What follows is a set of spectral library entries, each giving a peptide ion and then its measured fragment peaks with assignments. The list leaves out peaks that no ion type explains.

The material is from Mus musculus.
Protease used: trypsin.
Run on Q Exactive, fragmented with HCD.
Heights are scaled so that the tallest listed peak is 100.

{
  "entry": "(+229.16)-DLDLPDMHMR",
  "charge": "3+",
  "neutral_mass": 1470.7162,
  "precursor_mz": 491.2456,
  "masses": [104.053,110.071,158.092,175.119,185.092,213.087,222.112,230.170,269.106,287.633,289.132,306.159,345.196,384.133,393.672,426.191,430.286,443.218,458.280,573.307,574.253,658.395,686.391,689.284,786.337,898.469],
  "heights": [6,33,3,23,5,11,7,19,13,3,3,12,19,5,7,6,10,13,17,100,28,4,9,22,15,4],
  "ann": ["imm M","imm H","y1-NH3","y1","internal PD-CO","internal PD","y3^2","whole tag","internal MH","y4^2","y2-NH3","y2","b1","internal DMH","y6^2","y3-NH3","a2","y3","b2","b3","y4","a4","b4","y5","y6","b6"]
}
Match confidence: 0.99